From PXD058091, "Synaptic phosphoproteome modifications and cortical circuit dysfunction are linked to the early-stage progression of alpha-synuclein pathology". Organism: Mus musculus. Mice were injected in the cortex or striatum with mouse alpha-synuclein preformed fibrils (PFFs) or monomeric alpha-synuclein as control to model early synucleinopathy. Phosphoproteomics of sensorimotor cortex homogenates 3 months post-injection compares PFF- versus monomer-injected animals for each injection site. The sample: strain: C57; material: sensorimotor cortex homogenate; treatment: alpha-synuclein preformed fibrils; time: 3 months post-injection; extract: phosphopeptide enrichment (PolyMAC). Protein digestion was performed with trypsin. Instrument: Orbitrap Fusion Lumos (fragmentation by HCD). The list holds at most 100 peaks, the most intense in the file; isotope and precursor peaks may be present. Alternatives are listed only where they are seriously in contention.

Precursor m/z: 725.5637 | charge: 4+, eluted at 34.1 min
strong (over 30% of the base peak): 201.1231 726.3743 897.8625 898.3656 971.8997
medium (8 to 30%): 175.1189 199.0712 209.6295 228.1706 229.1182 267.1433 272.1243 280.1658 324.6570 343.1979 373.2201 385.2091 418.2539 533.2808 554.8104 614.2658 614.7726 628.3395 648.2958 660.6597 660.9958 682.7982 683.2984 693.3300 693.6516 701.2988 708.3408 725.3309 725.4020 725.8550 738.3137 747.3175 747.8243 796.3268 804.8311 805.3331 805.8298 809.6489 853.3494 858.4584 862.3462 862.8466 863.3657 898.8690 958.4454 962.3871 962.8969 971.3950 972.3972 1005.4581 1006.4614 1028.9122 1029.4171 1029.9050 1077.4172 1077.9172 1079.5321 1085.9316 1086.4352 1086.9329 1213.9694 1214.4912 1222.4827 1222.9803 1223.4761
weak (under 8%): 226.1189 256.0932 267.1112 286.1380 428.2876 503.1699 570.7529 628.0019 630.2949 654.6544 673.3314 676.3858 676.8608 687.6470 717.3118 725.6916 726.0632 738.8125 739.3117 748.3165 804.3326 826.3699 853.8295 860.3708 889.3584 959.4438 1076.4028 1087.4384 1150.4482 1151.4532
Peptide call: VKDIGSENDFADDEHSTFEDN[+0.9840]DSRR (99%)
PTMs: deamidation on N21
Precursor mass error: +2.8 ppm
Backbone bonds with an ion: 18 of 24
Species: Mus musculus
Observed mass: 2898.226 Da
Order not shown by the fragments: V1-K2, G5-S6, T17-D20, S23-R24
Fragment ions:
175.1189  y1+
201.1231  int. DI-CO
209.6295  y3++
228.1706  b2+
229.1182  int. DI
267.1112  int. EH
267.1433  y4++
286.1380  int. DIG
324.6570  y5++
343.1979  b3+
418.2539  y3+
533.2808  y4+
570.7529  y9++
614.2658  y10++
614.7726  y10++ M+1
630.2949  y5-H2O+
682.7982  y11++
683.2984  y11++ M+1
738.3137  y12-H2O++
738.8125  y12-H2O++ M+1
739.3117  y12-H2O++ M+2
747.3175  y12++
747.8243  y12++ M+1
804.8311  y13++
805.3331  y13++ M+1
805.8298  y13++ M+2
853.3494  y14-H2O++
853.8295  y14-NH3++
862.3462  y14++
862.8466  y14++ M+1
889.3584  y15-NH3++
897.8625  y15++
898.3656  y15++ M+1
898.8690  y15++ M+2
958.4454  b9+
959.4438  b9+ M+1
962.3871  y16-H2O++
962.8969  y16-H2O++ M+1
971.3950  y16++
971.8997  y16++ M+1
972.3972  y16++ M+2
1028.9122  y17++
1029.4171  y17++ M+1
1077.4172  y18-NH3++
1077.9172  y18-NH3++ M+1
1085.9316  y18++
1086.4352  y18++ M+1
1086.9329  y18++ M+2
1087.4384  y18++ M+3
1150.4482  y19++
1213.9694  y21-NH3++
1222.4827  y21++
1222.9803  y21++ M+1
1223.4761  y21++ M+2